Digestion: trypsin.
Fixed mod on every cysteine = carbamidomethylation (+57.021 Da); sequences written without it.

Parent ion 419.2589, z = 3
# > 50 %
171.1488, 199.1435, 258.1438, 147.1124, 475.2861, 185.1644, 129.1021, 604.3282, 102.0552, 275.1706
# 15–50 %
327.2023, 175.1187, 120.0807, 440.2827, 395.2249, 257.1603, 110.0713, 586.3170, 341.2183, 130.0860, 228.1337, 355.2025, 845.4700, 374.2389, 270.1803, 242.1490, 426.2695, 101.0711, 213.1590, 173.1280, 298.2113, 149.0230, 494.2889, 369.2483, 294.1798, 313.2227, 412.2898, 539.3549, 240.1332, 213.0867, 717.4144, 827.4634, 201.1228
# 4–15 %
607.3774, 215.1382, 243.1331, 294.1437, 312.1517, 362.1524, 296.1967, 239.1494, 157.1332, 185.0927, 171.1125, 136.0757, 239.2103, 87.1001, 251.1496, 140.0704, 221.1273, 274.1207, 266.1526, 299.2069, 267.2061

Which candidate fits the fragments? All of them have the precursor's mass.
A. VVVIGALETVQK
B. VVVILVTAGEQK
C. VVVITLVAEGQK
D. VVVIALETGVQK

A, namely VVVIGALETVQK. Matches (b and y ions) = 10 for A, 5 for B, 5 for C and 6 for D.

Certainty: firm, 99%
Matched peaks:
imm. Q: 101.0711
imm. E: 102.0552
y1-H2O: 129.1021
y1-NH3: 130.0860
y1: 147.1124
a2: 171.1488
b2: 199.1435
int. IGA: 242.1490
y2-H2O: 257.1603
y2-NH3: 258.1438
int. VIG: 270.1803
y2: 275.1706
b3: 298.2113
int. VIGA: 341.2183
int. VVIG: 369.2483
y3: 374.2389
y4: 475.2861
b6: 539.3549
y5-H2O: 586.3170
y5: 604.3282
y6: 717.4144
y8-H2O: 827.4634
y8: 845.4700